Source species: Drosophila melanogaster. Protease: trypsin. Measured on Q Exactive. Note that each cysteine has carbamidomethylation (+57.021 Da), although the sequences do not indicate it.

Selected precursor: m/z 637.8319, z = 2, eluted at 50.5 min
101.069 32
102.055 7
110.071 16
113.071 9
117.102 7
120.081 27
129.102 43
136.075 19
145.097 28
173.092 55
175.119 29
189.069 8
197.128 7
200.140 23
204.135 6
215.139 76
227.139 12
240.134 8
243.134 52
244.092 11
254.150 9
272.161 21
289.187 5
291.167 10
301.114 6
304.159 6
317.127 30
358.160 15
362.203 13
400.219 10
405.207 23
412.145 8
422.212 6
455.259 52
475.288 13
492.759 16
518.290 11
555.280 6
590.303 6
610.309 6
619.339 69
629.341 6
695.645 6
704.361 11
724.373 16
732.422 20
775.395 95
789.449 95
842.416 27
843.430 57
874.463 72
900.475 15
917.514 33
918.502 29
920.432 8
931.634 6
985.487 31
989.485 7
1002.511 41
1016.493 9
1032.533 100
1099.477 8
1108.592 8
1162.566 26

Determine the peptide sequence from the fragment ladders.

Precursor m/z 637.8319 at 2+ works out to 1273.649 Da neutral mass.

y ladder (C-terminus first), start = water + proton (19.018):
y1 175.119: +156.101 = R
y2 304.159: +129.040 = E
y3 405.207: +101.048 = T
y4 518.290: +113.083 = L/I
y5 619.339: +101.049 = T
y6 732.422: +113.083 = L/I
y7 789.449: +57.027 = G
y8 917.514: +128.065 = Q
y9 1032.533: +115.019 = D
From the last y ion to the intact peptide (MH+): 242.12 = a mass that would fit E + L/I, or K + N

The b series goes from the N-terminus, and its starting value is a proton (1.007):
b2 243.134: +242.127 = a mass that would fit E + L/I, or K + N
b3 358.160: +115.026 = D

Partial sequence: (242.127 Da)DQGLTLTER. Read L as L or I.

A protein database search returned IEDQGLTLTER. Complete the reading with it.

242.127: IE, 242.127 by calculation
Whole peptide: calculated 1273.651 Da, measured 1273.649.

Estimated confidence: 99%
Interpreted peaks:
ion	m/z
imm. Q	101.07
imm. E	102.06
y1	175.12
a2	215.14
b2	243.13
internal GLT-18	254.15
internal GLT	272.16
internal DQG	301.11
y2	304.16
b3	358.16
internal QGLT	400.22
y3	405.21
y4	518.29
y5	619.34
y6	732.42
y7	789.45
y8-17	900.48
y8	917.51
y9	1032.53